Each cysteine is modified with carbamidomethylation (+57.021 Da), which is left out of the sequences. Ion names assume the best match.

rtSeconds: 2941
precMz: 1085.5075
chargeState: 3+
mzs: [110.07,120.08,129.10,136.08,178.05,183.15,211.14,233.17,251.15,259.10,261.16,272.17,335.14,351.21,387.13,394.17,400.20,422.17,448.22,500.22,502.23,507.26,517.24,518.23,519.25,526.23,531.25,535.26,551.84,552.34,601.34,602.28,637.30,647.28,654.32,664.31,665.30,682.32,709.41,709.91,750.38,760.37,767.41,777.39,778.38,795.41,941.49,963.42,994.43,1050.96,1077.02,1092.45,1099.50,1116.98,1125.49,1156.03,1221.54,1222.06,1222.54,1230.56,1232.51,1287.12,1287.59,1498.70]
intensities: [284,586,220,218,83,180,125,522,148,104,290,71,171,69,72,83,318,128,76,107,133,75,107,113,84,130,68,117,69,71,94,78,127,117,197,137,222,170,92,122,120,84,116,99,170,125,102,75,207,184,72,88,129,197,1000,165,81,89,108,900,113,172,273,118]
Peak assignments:
ion	m/z
y3	400.20
y4	531.25
y5	602.28
y8	963.42
y9	1092.45
y19++	1125.49
y21++	1230.56
y22++	1287.12
b2	261.16
b5	519.25
b6	682.32
b7	795.41
y19-NH3++	1116.98
y21-H2O++	1221.54
y21-NH3++	1222.06
b5-NH3	502.23
b6-H2O	664.31
b6-NH3	665.30
b7-H2O	777.39
b7-NH3	778.38
a2	233.17
a6	654.32
a7	767.41
internal-IP-CO	183.15
internal-IP	211.14
internal-HI	251.15
internal-SNG	259.10
internal-NGY	335.14
internal-SNGY	422.17
internal-PGQQD	526.23
imm H	110.07
imm F	120.08
imm Y	136.08
Likeliest peptide: FLSNGYIPIPGQQDKDNFQETMEAMHIM
Estimated probability: 0.90
Elemental formula: C143H216N36O45S3 | Precursor error: +3.8 ppm | Intensity explained: 68% | Bonds covered: 10 of 27 | From protein: Myosin-10 (MYH10, P35580) | Protein positions: 309-336 | Measured neutral mass: 3253.501 Da

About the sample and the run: Organism of origin: Homo sapiens. Recorded for this sample: strain: HUVEC; material: endothelial cell lysate immunoprecipitate; treatment: VEGF; time: 30 min; extract: control IP (mouse IgG); method: nanoLC-MS/MS Q Exactive, label-free DDA. Fragmentation used: HCD.